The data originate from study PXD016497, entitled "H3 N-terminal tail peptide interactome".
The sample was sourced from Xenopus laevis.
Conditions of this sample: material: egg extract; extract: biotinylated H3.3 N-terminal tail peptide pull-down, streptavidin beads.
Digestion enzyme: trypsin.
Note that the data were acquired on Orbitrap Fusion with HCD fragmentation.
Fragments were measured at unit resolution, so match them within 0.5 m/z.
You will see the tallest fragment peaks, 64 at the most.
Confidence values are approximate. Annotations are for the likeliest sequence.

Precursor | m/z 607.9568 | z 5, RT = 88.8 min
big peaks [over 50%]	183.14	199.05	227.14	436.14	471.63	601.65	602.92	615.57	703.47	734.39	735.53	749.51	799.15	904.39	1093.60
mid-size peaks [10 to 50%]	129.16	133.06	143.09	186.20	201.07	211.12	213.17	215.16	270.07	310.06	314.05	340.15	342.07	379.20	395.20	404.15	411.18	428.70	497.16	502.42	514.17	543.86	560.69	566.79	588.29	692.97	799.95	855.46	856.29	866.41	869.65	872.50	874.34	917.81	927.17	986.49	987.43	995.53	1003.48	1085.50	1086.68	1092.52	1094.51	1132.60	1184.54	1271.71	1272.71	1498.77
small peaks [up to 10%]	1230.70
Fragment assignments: 734.39: y6, 436.14: y7^2+ +H, 986.49: y8 +D, 1085.50: y9 +V, 1184.54: y10 +V, 1271.71: y11 +S, 692.97: y12^2+ +L, 749.51: y13^2+ +L, 799.15: y14^2+ +V, 904.39: y16^2+ +PL, 227.14: b2 +PE, 340.15: b3 +L, 411.18: b4 +A, 497.16: b9^2+, 1092.52: b10 +V, 615.57: b11^2+ +H, 129.16: y1-H2O, 186.20: y2-H2O, 917.81: b17-H2O^2+, 199.05: a2, 866.41: a8, 855.46: y15^2+ or b23^3+, 1086.68: y9 iso1
Possible peptides:
1. PELAVERVVVHPLVLLSVVDHFNRIGK (confident)
Modifications: none
Error: +1.1 ppm
Bonds covered: 15 of 26
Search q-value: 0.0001
Protein match: 26S proteasome non-ATPase regulatory subunit 7 (psmd7.S, A0A1L8GER1)
Location: 2-28
Precursor neutral mass: 3034.748 Da